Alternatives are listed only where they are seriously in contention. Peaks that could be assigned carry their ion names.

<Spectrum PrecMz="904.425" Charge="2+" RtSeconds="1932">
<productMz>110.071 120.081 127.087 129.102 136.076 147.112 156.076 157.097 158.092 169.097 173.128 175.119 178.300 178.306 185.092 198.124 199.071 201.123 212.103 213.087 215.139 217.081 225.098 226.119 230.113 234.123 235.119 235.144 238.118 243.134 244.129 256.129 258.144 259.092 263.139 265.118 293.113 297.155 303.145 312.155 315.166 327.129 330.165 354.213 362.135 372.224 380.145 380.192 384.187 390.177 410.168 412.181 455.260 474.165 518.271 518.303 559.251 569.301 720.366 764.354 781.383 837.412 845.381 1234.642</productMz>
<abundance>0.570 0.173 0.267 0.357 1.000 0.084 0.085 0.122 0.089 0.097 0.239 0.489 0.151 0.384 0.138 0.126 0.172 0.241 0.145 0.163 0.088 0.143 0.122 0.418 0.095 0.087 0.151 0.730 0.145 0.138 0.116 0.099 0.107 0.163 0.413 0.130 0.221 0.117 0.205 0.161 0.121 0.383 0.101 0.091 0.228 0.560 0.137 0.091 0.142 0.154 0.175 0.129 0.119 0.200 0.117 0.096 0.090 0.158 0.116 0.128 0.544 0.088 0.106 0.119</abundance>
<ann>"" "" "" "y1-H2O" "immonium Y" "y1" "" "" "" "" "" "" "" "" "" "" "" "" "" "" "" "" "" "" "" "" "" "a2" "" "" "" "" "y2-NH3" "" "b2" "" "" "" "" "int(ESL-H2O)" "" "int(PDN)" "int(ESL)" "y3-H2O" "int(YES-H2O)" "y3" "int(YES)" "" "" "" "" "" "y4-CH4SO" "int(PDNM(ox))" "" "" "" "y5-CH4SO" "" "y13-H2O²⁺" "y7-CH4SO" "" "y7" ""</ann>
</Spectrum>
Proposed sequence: VYESLEELPDNM(ox)PQK
Probability: 0.90
Monoisotopic mass: 1806.8346 Da
Intensity explained: 43%
Bond coverage: 4 of 14
Source protein: Uncharacterized protein (O3P69_018791, A0AAW0SSU9)
Location: 195-209

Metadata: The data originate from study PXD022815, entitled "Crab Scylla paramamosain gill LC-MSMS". The specimen is from Scylla paramamosain. Proteolysis was carried out with trypsin. These are HCD spectra acquired on Orbitrap Fusion Lumos.